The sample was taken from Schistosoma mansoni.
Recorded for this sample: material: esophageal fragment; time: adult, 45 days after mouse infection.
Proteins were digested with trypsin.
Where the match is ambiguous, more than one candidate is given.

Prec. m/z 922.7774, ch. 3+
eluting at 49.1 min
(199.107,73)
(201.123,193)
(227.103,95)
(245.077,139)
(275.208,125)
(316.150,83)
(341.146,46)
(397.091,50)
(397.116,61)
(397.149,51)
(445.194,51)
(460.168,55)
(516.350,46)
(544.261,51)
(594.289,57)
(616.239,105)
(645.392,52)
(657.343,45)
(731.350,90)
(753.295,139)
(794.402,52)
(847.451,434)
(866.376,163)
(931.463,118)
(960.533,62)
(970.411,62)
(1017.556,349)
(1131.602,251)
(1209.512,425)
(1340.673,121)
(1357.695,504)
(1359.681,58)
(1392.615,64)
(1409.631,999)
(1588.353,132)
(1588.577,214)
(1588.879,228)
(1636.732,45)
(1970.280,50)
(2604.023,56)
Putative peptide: TVDEVLHHFESDPENGLSDEQIKK - 0.99
PTMs: none
Monoisotopic mass: 2765.3144 Da
Bond coverage: 15 of 23
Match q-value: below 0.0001
Order not shown by the fragments: T1-V2, F9-D12, P13-E14, S18-D19, Q21-I22
Annotation: {"199.107": "int(PE-CO)", "201.123": "b2", "227.103": "int(PE)", "245.077": "int(DE)", "275.208": "y2", "316.150": "b3", "341.146": "int(PEN)", "445.194": "b4", "460.168": "int(SDEQ)", "516.350": "y4", "544.261": "b5", "645.392": "y5", "657.343": "b6", "794.402": "b7", "847.451": "y7", "866.376": "b15-H2O++", "931.463": "b8", "960.533": "y8", "1017.556": "y9", "1131.602": "y10", "1340.673": "y12-NH3", "1357.695": "y12", "1409.631": "b12"}